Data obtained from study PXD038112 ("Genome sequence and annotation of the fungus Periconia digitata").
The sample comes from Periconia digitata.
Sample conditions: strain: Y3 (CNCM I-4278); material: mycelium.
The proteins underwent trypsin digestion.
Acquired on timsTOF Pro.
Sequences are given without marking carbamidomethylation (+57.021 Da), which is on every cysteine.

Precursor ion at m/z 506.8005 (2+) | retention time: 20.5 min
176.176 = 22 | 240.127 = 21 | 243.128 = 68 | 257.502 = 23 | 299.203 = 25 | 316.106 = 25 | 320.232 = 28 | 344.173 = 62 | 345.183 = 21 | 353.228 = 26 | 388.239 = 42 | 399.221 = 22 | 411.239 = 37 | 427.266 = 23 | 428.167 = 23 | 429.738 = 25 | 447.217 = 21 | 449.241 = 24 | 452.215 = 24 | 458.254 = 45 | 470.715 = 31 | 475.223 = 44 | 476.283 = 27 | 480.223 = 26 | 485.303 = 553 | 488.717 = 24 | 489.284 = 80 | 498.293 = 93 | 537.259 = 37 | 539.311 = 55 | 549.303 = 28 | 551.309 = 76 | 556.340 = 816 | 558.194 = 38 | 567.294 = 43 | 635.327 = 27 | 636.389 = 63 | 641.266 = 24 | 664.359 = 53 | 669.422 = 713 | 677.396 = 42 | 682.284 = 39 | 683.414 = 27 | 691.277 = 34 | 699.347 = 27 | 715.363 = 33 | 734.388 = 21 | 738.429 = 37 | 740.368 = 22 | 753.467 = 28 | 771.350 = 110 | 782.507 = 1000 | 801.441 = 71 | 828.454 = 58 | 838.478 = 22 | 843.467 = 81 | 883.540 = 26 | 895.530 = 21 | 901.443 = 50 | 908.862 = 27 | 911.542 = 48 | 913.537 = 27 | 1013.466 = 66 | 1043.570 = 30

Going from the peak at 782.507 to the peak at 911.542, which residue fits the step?
The observed gap, 129.035, agrees with the residue mass of glutamate (E), 129.043.

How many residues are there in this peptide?
The peptide has 9 residues.

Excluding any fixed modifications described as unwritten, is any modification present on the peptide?
Modifications to report: none.

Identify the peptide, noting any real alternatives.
{"TEIIAPIQK": 0.99}

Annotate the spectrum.
  485.303 y4
  556.340 y5 +A
  669.422 y6 +I
  782.507 y7 +I
  911.542 y8 +E
  344.173 b3 +TEI
  738.429 b7
  539.311 y5-NH3
  498.293 parent-NH3^2